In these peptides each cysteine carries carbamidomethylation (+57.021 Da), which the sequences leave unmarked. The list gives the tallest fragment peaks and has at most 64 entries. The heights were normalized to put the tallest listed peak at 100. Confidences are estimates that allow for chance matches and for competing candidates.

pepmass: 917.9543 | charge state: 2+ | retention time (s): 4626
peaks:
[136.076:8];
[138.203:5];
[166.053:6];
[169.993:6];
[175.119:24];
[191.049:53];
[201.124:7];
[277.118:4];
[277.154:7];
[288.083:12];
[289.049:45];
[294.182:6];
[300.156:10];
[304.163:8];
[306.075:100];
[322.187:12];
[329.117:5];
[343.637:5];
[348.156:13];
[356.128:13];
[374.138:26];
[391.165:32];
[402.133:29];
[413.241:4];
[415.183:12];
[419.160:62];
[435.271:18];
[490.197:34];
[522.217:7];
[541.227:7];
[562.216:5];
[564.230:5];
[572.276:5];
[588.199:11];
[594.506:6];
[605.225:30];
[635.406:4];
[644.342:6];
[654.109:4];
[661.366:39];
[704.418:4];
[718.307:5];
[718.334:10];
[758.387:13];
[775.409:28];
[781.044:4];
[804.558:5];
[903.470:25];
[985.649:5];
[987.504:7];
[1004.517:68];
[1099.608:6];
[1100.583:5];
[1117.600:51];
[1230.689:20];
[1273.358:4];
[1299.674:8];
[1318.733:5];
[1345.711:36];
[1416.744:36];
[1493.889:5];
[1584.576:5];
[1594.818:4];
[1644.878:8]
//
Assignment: [Carbamyl]-M[Oxidation]DLADLLTQNPELFR [confident]
Modified residues: carbamylation on the N-terminus and oxidation on M1
Precursor mass error: +0.5 ppm
Matched intensity: 69%
Protein match: Ubiquitin/ISG15-conjugating enzyme E2 L6 (UBE2L6, O14933)
Taxon: Homo sapiens
Measured neutral mass: 1833.894 Da
Assignments: 175.119 -> y_1 | 191.049 -> b_1 | 300.156 -> int DLA | 306.075 -> b_2 | 322.187 -> y_2 | 391.165 -> a_3 | 413.241 -> int LADL | 415.183 -> int DLAD | 419.160 -> b_3 | 435.271 -> y_3 | 490.197 -> b_4 | 541.227 -> b_5-CH4SO | 605.225 -> b_5 | 644.342 -> y_5-NH3 | 661.366 -> y_5 | 718.307 -> b_6 | 758.387 -> y_6-NH3 | 775.409 -> y_6 | 903.470 -> y_7 | 1004.517 -> y_8 | 1100.583 -> y_9-NH3 | 1117.600 -> y_9 | 1230.689 -> y_10 | 1345.711 -> y_11 | 1416.744 -> y_12

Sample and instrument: The material is from Homo sapiens. Sample conditions: clinical group: histologically normal; time: adult; material: monocytes; extract: basic reversed-phase peptide fractionation; method: basic reversed-phase fractionation, LTQ Orbitrap Elite; fraction: 17. Protein cleavage by trypsin. Ions fragmented via HCD.